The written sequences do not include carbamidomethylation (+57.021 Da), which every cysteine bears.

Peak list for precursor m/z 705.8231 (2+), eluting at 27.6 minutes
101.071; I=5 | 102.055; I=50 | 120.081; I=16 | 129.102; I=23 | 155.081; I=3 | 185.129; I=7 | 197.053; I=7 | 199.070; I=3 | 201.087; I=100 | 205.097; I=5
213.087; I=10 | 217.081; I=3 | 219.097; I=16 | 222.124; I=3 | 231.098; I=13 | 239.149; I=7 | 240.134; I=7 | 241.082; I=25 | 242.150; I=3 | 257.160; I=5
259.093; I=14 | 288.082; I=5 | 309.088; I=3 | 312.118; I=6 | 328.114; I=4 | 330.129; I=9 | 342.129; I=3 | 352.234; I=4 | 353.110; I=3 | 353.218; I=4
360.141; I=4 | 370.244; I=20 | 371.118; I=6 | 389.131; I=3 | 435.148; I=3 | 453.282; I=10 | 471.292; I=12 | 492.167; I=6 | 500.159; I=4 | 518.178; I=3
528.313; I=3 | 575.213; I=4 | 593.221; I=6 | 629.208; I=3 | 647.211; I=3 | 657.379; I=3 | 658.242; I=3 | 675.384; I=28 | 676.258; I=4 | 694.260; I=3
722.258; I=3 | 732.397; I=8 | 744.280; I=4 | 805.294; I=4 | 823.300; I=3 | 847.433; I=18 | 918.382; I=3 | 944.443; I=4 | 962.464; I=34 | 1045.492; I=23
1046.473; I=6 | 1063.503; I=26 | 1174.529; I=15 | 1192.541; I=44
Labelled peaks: 219.10 -> y2 +EA, 257.16 -> b2 +KQ, 370.24 -> b3 +L, 471.29 -> b4 +T, 528.31 -> b5 +G, 675.38 -> b6 +F, 732.40 -> b7 +G, 847.43 -> b8 +D, 962.46 -> b9 +D, 1063.50 -> b10 +T, 1192.54 -> b11 +E, 201.09 -> y2-18, 330.13 -> y3-18, 239.15 -> b2-18, 240.13 -> b2-17, 352.23 -> b3-18, 353.22 -> b3-17, 453.28 -> b4-18, 944.44 -> b9-18, 1045.49 -> b10-18, 1046.47 -> b10-17, 1174.53 -> b11-18, 199.07 -> internal DT-18, 205.10 -> internal GF, 213.09 -> internal TE-18, 217.08 -> internal DT, 231.10 -> internal TE, 241.08 -> internal EE-18, 242.15 -> internal QL, 259.09 -> internal EE, 288.08 -> internal GDD, 342.13 -> internal TEE-18, 360.14 -> internal TEE, 389.13 -> internal GDDT, 435.15 -> internal FGDD, 101.07 -> Q immonium, 102.06 -> E immonium, 120.08 -> F immonium
Proposed peptides:
#1 KQLTGFGDDTEEA, 0.99
Elemental formula: C59H91N15O25; Matched intensity: 82%; Cleavages seen: 10 of 12; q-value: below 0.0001; Protein match: NADH-ubiquinone oxidoreductase 9.5 kDa subunit (SMACR_01349, A0A8S8ZW37); Observed mass: 1409.632 Da

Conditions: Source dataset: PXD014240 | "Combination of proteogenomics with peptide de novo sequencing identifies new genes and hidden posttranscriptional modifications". Species of origin: Sordaria macrospora. Digestion was done with trypsin.